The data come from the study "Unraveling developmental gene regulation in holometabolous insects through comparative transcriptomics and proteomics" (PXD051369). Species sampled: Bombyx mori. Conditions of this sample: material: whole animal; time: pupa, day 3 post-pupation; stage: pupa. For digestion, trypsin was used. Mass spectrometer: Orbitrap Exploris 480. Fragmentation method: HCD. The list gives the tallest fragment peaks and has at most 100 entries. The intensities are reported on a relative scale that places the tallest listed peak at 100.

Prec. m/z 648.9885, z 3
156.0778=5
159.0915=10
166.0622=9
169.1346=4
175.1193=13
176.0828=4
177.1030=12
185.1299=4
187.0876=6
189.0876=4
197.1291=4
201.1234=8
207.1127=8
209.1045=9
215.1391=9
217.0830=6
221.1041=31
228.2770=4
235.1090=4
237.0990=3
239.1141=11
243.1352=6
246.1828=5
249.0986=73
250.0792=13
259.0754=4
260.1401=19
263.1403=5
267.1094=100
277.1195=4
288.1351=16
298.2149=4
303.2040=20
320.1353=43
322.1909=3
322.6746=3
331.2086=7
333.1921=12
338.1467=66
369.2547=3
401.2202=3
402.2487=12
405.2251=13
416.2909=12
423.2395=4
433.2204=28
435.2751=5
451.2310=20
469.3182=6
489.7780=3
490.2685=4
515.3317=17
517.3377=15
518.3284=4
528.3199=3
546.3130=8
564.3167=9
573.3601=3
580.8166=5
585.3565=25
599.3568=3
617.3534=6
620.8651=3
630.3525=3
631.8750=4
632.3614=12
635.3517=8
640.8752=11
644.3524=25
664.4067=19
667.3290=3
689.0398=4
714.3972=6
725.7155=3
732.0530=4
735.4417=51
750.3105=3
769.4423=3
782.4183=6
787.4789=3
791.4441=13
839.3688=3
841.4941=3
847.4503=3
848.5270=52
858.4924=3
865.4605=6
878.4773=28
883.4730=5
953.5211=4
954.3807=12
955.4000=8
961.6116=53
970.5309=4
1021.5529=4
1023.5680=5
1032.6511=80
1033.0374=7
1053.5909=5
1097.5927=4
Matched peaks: 175.1193 is y1; 331.2086 is y3; 402.2487 is y4; 515.3317 is y5; 791.4441 is y7; 878.4773 is y8; 333.1921 is b2; 667.3290 is b5; 839.3688 is b7; 177.1030 is a1
Top hit: [Carbamidomethyl]-FKGNYGDDISFELAGVR (very low, 20%); else FK[Carbamidomethyl]GNYGDDISFELAGVR (very low, 20%)
Measured neutral mass: 1943.944 Da